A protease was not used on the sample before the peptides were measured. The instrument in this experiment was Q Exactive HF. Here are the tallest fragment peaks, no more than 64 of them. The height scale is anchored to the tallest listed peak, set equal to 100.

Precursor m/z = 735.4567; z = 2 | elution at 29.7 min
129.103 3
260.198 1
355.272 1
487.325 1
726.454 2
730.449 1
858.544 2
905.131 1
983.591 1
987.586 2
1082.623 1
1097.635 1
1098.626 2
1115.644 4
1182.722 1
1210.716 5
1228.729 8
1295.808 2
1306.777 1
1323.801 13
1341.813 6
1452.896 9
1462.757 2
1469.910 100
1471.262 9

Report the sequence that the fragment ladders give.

Taking the precursor at m/z 735.4567 with its charge of 2+, we get a neutral mass of 1468.899 Da.

Stepping through the y ions from the C-terminus, beginning from water plus a proton (19.018):
y2 260.198: +241.180 = a mass that would fit K + L/I
y4 487.325: +227.127 = a mass that would fit A + R, or L/I + N, or Q + V
y6 730.449: +243.124 = a mass that would fit D + K, or R + S
y7 858.544: +128.095 = K
y8 987.586: +129.042 = E
y9 1115.644: +128.058 = Q
y10 1228.729: +113.085 = L/I
y11 1341.813: +113.084 = L/I
MH+ exceeds the last y ion by 128.09, corresponding to K

b ions read from the N-terminal end; the starting point is a proton (1.007):
b 355.272: +354.265 = a gap of unknown composition
b 983.591: +628.319 = a gap of unknown composition
b 1097.635: +114.044 = N
b 1210.716: +113.081 = L/I
b 1323.801: +113.085 = L/I
Between the last b ion and the whole peptide (MH+ - H2O): 128.09 = K

Putting the steps together: KLLQEK[gap 243.124]NLLK. This is not a full sequence. L stands for leucine or isoleucine, which have the same mass.

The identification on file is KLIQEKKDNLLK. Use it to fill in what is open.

243.124 = KD (calculated 243.122)
Whole peptide: calculated 1468.898 Da, measured 1468.899.

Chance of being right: 0.99
Interpreted peaks: y1-H2O+ = 129.103 | y2+ = 260.198 | b3+ = 355.272 | y4+ = 487.325 | parent-H2O++ = 726.454 | y6+ = 730.449 | y7+ = 858.544 | b8+ = 983.591 | y8+ = 987.586 | b9+ = 1097.635 | y9-NH3+ = 1098.626 | y9+ = 1115.644 | a10+ = 1182.722 | b10+ = 1210.716 | y10+ = 1228.729 | a11+ = 1295.808 | b11-NH3+ = 1306.777 | b11+ = 1323.801 | y11+ = 1341.813 | parent+ = 1469.910